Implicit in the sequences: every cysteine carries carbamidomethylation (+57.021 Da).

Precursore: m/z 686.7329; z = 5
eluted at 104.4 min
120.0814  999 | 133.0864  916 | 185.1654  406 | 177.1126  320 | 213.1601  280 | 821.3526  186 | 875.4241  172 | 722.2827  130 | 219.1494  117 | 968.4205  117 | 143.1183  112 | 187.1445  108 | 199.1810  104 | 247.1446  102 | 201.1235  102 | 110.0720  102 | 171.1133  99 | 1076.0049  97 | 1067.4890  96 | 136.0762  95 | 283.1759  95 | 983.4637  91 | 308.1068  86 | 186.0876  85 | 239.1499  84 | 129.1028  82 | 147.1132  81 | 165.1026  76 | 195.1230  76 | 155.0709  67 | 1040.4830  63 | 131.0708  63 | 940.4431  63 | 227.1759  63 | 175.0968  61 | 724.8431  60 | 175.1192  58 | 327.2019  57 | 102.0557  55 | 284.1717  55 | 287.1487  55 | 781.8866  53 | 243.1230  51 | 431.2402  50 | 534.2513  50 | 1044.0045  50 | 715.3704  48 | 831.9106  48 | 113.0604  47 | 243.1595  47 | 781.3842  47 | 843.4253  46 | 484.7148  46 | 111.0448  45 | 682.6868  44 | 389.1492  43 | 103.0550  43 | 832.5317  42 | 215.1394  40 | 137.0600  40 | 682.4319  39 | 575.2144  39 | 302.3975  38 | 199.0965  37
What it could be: {"FCLDADVFVLVANSESTLM(ox)NTEK(gg)HFFHK": "almost certain, 99%"}
Precursor error: +3.3 ppm
Matched intensity: 40%
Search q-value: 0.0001
Protein: Mitofusin-1 (MFN1, Q8IWA4)
Location: 195-222
Organism: Homo sapiens
Stretches of unproven order: F1-C2, L3-D6, L10-V11, S14-E15, M19-K23, H24-F25
Interpreted peaks: 102.0557 = E immonium; 110.0720 = H immonium; 120.0814 = F immonium; 129.1028 = y_1-H2O+; 147.1132 = y_1+; 284.1717 = y_2+; 308.1068 = b_2+; 389.1492 = internal-CLD; 431.2402 = y_3+; 715.3704 = y_5+; 722.2827 = b_6+; 724.8431 = y_10++; 781.3842 = y_11++; 781.8866 = y_11++ isotope; 821.3526 = b_7+; 831.9106 = y_12++; 843.4253 = y_13-CH4SO++; 875.4241 = y_13++; 968.4205 = b_8+; 983.4637 = y_15++; 1040.4830 = y_16++; 1044.0045 = y_17-CH4SO++; 1067.4890 = b_9+; 1076.0049 = y_17++

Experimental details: The sample under study is from Homo sapiens. Sample conditions: strain: U2OS; material: cells; treatment: MG132 (proteasome inhibitor); dose: 10 µM; time: 4 h; medium: DMEM with 10% fetal bovine serum; extract: diGly (K-ε-GG) antibody enrichment; fraction: pool P2. Digestion enzyme: trypsin. The instrument in this experiment was Q Exactive; ions were fragmented by HCD.